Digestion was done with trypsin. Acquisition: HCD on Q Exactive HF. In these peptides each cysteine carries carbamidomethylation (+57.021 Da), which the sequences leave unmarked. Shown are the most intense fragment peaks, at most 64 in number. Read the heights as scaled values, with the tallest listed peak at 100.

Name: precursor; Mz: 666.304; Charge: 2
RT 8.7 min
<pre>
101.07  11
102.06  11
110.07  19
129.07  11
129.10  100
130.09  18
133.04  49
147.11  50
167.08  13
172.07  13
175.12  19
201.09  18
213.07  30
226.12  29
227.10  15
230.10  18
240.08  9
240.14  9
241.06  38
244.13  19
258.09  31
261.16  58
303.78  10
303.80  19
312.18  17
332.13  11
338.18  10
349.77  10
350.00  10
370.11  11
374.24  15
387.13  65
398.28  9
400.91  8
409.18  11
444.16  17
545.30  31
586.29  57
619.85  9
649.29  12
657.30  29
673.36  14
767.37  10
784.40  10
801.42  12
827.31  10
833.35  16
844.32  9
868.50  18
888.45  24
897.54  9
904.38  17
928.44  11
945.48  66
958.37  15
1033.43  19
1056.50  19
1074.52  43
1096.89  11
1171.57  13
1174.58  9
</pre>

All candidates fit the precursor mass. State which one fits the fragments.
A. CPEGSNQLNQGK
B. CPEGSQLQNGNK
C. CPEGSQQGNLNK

Which one? C, CPEGSQQGNLNK. The number of matched b and y ions is 10 for A, 12 for B and 16 for C.

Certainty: 99%
Identified fragments: 147.11 -> y1+ | 261.16 -> y2+ | 374.24 -> y3+ | 545.30 -> y5+ | 673.36 -> y6+ | 801.42 -> y7+ | 888.45 -> y8+ | 945.48 -> y9+ | 1074.52 -> y10+ | 1171.57 -> y11+ | 586.29 -> y11++ | 258.09 -> b2+ | 387.13 -> b3+ | 444.16 -> b4+ | 844.32 -> b8+ | 958.37 -> b9+ | 129.10 -> y1-H2O+ | 130.09 -> y1-NH3+ | 244.13 -> y2-NH3+ | 784.40 -> y7-NH3+ | 928.44 -> y9-NH3+ | 1056.50 -> y10-H2O+ | 240.08 -> b2-H2O+ | 133.04 -> a1+ | 230.10 -> a2+ | 657.30 -> precursor-H2O++ | 172.07 -> internal-GN | 227.10 -> internal-PE | 101.07 -> Q immonium | 102.06 -> E immonium